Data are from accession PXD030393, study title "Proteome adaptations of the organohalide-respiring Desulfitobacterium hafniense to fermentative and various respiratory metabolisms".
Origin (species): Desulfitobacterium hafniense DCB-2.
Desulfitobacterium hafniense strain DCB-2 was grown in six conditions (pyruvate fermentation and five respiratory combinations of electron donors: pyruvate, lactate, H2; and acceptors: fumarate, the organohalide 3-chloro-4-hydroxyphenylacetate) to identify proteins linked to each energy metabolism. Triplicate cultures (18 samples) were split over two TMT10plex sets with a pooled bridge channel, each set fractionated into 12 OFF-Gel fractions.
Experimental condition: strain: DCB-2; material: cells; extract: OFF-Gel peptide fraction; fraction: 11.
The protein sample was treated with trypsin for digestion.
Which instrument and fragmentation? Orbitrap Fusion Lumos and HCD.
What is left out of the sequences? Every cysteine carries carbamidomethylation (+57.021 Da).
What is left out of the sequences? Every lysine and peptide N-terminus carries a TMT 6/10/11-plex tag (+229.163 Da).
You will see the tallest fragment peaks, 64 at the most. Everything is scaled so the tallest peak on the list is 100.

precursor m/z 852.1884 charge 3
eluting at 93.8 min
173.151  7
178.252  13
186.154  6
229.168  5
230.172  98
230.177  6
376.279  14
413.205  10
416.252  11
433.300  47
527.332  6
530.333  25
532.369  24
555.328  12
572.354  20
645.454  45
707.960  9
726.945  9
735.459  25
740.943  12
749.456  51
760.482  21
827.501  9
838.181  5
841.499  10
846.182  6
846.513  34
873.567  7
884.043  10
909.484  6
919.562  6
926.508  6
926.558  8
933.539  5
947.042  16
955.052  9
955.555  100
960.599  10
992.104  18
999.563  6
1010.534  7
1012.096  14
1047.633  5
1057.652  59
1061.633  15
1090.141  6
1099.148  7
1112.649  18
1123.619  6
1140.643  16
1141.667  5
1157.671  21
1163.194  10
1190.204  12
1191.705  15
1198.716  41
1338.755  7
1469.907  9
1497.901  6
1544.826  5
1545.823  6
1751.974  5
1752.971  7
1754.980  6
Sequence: WRPGAETLKPSLDLVGK (0.99)
Molecular formula: C109[13C]12H199N26[15N]3O30
Calculated mass: 2553.5251 Da
Error: +7.1 ppm
Matched intensity: 71%
Bond coverage: 12 of 16
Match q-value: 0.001
Source protein: Alkyl hydroperoxide reductase C (Dhaf_0476, B8FTZ4)
Location: 170-186
Precursor neutral mass: 2553.543 Da
Order not shown by the fragments: P3-E6, T7-L8
Ion assignments:
955.555 → b13²⁺
230.172 → whole tag
1057.652 → y8
749.456 → b9²⁺
433.300 → y2
645.454 → y4
846.513 → p-NH3³⁺
532.369 → y3
760.482 → y5
572.354 → b2
1112.649 → a8
992.104 → y15²⁺
1140.643 → b8
947.042 → b13-NH3²⁺
1061.633 → b15²⁺
1012.096 → b14²⁺
376.279 → y1
740.943 → b9-NH3²⁺
555.328 → b2-NH3
416.252 → b1
413.205 → int(PSLD)
960.599 → y7
841.499 → b11²⁺
707.960 → y9²⁺
1469.907 → a9
873.567 → y6
1010.534 → b7-NH3
926.508 → b6
846.182 → p-H2O³⁺
1090.141 → b16²⁺
1123.619 → b8-NH3
909.484 → b6-NH3
1497.901 → b9